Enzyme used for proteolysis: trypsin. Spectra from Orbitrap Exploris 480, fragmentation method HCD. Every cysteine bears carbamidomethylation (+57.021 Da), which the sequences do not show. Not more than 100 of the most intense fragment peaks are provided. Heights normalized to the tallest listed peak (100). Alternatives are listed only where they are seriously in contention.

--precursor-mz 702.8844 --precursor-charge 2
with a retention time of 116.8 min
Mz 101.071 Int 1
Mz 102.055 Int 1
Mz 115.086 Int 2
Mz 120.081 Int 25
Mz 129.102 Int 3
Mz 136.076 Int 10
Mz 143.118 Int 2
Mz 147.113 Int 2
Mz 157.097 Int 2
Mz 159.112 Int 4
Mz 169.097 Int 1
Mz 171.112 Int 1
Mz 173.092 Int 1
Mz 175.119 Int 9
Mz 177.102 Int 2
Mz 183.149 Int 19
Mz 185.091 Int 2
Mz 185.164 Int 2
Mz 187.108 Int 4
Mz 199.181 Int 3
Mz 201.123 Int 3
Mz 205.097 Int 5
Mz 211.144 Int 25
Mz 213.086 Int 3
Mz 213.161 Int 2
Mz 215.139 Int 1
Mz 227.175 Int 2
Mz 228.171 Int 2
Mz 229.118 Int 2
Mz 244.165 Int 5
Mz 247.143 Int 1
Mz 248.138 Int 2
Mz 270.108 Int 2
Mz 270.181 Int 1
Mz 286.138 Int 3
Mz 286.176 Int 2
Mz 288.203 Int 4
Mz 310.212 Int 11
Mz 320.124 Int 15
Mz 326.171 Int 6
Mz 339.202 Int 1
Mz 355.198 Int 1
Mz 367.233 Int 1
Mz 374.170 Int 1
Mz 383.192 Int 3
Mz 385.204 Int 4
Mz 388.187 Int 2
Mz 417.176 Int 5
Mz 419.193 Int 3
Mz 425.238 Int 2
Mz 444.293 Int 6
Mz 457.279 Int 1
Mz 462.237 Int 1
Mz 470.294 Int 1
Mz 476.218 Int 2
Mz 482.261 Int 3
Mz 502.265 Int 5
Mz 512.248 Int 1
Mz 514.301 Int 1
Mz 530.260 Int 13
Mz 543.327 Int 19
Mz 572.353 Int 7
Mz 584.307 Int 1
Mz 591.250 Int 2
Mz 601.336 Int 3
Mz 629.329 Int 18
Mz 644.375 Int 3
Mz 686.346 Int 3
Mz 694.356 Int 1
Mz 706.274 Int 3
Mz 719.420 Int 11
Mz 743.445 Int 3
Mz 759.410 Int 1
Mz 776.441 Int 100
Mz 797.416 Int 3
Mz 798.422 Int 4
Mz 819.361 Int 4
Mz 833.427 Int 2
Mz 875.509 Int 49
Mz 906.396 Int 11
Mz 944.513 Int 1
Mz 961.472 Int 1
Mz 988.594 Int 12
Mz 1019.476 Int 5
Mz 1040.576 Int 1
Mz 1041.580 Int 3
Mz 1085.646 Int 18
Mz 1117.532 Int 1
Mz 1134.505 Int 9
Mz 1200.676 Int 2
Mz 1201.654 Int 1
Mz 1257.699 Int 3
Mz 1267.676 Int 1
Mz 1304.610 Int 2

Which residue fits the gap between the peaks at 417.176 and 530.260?
The spacing comes out at 113.084. That corresponds to leucine or isoleucine (L/I), residue mass 113.084.

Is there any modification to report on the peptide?
Nope.

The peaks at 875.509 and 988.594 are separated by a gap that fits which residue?
The separation is 113.085, consistent with leucine or isoleucine (L/I) at residue mass 113.084.

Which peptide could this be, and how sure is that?
FGDPLVGFQGVLR
Est. probability: 0.99

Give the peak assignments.
101.07 = imm(Q) | 120.08 = imm(F) | 175.12 = y1 | 177.10 = a2 | 183.15 = int(PL-CO) | 185.09 = int(DP-CO) | 185.16 = int(LV-CO) | 205.10 = b2 | 211.14 = int(PL) | 213.09 = int(DP) | 213.16 = int(LV) | 270.11 = int(GDP) | 288.20 = y2 | 310.21 = int(PLV) | 320.12 = b3 | 326.17 = int(DPL) | 367.23 = int(PLVG) | 383.19 = int(GDPL) | 417.18 = b4 | 425.24 = int(DPLV) | 444.29 = y4 | 502.27 = a5 | 512.25 = b5-H2O | 514.30 = int(PLVGF) | 530.26 = b5 | 543.33 = y10++ | 572.35 = y5 | 601.34 = a6 | 629.33 = b6 | 686.35 = b7 | 719.42 = y6 | 759.41 = y7-NH3 | 776.44 = y7 | 875.51 = y8 | 961.47 = b9 | 988.59 = y9 | 1085.65 = y10 | 1200.68 = y11 | 1257.70 = y12
Likely interfering peptide: VGIDLSLDDWDR (2+, m/z 702.35): 157.10 = b2 | 270.18 = b3 | 591.25 = y4 | 706.27 = y5 | 819.36 = y6 | 906.40 = y7 | 1019.48 = y8 | 1134.51 = y9 | 1304.61 = y11